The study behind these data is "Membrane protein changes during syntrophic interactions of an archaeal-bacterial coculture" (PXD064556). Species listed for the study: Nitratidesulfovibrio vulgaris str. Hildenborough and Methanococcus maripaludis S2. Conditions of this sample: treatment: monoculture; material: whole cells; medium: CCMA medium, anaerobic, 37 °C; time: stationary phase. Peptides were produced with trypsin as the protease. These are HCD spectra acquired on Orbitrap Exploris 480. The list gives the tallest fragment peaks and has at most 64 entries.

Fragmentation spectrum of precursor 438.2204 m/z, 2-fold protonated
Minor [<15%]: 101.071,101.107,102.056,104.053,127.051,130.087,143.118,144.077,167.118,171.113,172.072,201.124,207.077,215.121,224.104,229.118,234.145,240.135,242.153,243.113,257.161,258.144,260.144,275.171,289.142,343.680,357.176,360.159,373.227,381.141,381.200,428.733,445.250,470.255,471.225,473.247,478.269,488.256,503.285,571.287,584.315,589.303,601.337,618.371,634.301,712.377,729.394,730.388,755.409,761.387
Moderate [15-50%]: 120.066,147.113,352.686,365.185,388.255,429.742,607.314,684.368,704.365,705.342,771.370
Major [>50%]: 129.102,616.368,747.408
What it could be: {"NGPEIMSK": "50%", "NGPELMSK": "50%"}
The I/L forms fit the peaks equally well.
Observed mass: 874.426 Da
Assignments for the first candidate: 101.107: imm(K), 102.056: imm(E), 104.053: imm(M), 129.102: y1-H2O, 130.087: y1-NH3, 144.077: a2, 147.113: y1, 172.072: b2, 234.145: y2, 343.680: y6-H2O++, 352.686: y6++, 365.185: y3, 381.141: b4-NH3, 381.200: y7++, 471.225: int(PEIM), 478.269: y4, 589.303: y5-H2O, 607.314: y5, 704.365: y6, 761.387: y7